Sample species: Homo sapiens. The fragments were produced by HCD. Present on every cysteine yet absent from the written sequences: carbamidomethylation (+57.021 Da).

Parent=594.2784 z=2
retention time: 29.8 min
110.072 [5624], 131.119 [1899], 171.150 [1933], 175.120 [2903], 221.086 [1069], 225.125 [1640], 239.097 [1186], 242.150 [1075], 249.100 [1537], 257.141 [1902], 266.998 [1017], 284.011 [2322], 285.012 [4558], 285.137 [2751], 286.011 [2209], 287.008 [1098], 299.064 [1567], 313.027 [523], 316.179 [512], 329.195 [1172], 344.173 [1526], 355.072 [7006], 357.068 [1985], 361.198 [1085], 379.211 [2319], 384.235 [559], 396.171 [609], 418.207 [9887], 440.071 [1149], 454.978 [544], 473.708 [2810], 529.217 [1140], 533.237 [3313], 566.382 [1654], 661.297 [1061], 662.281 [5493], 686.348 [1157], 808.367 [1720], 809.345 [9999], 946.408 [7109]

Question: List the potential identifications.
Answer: LQHFQ[Deamidated]DGGER
Estimated confidence: 99%

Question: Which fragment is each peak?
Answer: 809.345: y7 | 418.207: y4 | 946.408: y8 | 110.072: immonium H | 662.281: y6 | 533.237: y5 | 175.120: y1 | 473.708: y8^2 | 285.137: int(HF) | 379.211: b3 | 257.141: int(HF-CO) | 225.125: b2-NH3 | 361.198: b3-H2O | 242.150: b2 | 396.171: y7-H2O^2

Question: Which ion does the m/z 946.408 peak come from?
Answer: The peak at m/z 946.408 is the ion y8, which here means the last 8 residues (HFQDGGER), charge 1+.